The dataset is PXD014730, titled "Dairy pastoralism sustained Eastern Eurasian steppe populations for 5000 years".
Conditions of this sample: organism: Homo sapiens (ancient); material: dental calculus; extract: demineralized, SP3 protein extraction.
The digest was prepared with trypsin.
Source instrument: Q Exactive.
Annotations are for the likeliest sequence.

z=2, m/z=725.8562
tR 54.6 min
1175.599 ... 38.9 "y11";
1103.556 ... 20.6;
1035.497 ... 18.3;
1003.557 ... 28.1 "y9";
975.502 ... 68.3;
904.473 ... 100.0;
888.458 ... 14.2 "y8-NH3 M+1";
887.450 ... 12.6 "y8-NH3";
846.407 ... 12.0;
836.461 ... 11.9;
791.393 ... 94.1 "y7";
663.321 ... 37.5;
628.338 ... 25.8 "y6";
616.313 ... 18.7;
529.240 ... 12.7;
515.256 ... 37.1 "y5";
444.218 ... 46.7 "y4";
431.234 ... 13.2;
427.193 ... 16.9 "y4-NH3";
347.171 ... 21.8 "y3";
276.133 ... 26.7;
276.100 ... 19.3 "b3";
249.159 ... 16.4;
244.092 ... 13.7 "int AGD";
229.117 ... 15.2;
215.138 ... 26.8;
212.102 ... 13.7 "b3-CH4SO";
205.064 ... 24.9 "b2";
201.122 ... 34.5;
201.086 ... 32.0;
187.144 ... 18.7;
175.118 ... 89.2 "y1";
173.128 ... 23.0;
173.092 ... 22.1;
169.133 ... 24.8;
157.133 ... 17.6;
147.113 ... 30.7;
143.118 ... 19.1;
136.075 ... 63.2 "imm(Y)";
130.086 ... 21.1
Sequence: M(+15.99)GAGDVIYLAPGDR (99%)
Theoretical neutral mass: 1449.6922 Da | Explained intensity: 47% | Backbone bonds with an ion: 9 of 13 | Observed mass: 1449.698 Da